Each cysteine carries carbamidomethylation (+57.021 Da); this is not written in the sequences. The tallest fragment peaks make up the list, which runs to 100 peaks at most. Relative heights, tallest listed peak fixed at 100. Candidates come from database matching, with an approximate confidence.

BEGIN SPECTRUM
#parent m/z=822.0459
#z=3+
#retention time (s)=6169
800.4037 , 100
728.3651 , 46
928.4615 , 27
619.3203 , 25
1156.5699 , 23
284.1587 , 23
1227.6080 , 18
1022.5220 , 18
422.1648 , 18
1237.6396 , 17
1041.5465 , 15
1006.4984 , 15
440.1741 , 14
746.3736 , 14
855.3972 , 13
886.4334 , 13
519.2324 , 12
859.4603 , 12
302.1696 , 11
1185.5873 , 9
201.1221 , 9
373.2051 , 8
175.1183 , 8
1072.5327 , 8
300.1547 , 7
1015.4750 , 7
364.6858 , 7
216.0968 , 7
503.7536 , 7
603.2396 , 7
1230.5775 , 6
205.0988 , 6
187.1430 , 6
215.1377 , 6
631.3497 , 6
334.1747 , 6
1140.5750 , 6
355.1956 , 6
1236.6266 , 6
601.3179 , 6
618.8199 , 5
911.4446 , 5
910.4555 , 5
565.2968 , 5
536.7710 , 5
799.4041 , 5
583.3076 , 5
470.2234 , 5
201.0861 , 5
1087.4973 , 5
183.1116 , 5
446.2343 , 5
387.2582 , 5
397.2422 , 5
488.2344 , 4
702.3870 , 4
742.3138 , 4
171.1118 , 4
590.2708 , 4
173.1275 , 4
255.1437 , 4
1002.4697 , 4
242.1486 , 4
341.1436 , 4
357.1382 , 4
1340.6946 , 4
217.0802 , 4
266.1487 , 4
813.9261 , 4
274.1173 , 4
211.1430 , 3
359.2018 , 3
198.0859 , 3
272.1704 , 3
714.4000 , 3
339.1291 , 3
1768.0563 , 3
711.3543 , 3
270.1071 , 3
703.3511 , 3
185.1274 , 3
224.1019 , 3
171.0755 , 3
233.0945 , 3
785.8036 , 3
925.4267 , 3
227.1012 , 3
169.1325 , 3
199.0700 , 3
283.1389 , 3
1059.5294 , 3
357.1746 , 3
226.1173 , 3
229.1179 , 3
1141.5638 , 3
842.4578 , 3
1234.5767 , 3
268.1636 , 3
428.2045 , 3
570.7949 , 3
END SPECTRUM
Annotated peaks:
y1 +R 175.1183
y3 +PS 359.2018
y4 +S 446.2343
y7 +PGQ 728.3651
y7^2+ 364.6858
y8 +A 799.4041
y9 +S 886.4334
y10 +E 1015.4750
b2 +TM 233.0945
a2 205.0988
Leading candidate: TMPPGGMTSNIFGSAESAPGQSPSR
Estimated probability: 0.90
Molecular formula: C102H162N30O37S2
Calculated monoisotopic mass: 2463.1159 Da
Mass error: +0.0 ppm
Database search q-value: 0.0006
Protein's organism: Sparus aurata
Observed mass: 2463.116 Da

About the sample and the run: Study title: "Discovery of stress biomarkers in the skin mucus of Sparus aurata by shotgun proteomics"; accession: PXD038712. Sample organism: Sparus aurata. The peptides result from digestion with trypsin. MS/MS acquired on Q Exactive.